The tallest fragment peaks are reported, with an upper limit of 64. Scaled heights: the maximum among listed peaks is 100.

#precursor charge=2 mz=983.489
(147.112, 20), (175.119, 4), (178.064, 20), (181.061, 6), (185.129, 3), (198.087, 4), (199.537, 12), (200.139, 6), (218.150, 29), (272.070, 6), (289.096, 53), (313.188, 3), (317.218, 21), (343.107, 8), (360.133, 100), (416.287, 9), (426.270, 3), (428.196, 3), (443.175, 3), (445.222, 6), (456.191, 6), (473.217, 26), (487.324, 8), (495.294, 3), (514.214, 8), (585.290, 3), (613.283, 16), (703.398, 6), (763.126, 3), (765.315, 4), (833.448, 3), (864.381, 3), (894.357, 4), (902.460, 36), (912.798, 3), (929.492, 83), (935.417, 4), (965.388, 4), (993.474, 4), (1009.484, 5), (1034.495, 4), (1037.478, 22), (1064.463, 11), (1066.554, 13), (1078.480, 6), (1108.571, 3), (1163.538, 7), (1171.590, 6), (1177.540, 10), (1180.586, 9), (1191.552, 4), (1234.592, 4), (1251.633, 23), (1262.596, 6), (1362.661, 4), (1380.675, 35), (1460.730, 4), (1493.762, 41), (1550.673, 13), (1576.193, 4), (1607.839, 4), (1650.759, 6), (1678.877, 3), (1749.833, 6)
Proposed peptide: C(cam)QALLEANHPESEAVVAK (0.99)
Elemental formula: C83H136N24O29S | Theoretical neutral mass: 1964.9626 Da | Explained intensity: 72% | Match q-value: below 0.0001 | Protein match: Spectrin beta chain (A0A3Q0KNV9) | Species: Schistosoma mansoni
Annotation:
| m/z | ion |
|---|---|
| 147.112 | y1 |
| 185.129 | int AL |
| 200.139 | y2-H2O |
| 218.150 | y2 |
| 272.070 | b2-NH3 |
| 289.096 | b2 |
| 313.188 | int QAL |
| 317.218 | y3 |
| 343.107 | b3-NH3 |
| 360.133 | b3 |
| 416.287 | y4 |
| 426.270 | int QALL |
| 443.175 | int PESE |
| 445.222 | a4 |
| 456.191 | b4-NH3 |
| 473.217 | b4 |
| 487.324 | y5 |
| 514.214 | int PESEA |
| 613.283 | int PESEAV |
| 703.398 | y7 |
| 929.492 | y9 |
| 1009.484 | a9 |
| 1037.478 | b9 |
| 1066.554 | y10 |
| 1180.586 | y11 |
| 1251.633 | y12 |
| 1362.661 | y13-H2O |
| 1380.675 | y13 |
| 1493.762 | y14 |

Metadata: Sampled organism(s): Schistosoma mansoni. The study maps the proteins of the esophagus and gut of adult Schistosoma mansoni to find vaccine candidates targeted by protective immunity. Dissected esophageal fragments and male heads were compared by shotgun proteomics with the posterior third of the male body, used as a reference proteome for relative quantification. Conditions of this sample: material: esophageal fragment; time: adult, 45 days after mouse infection. Protease for the digest: trypsin.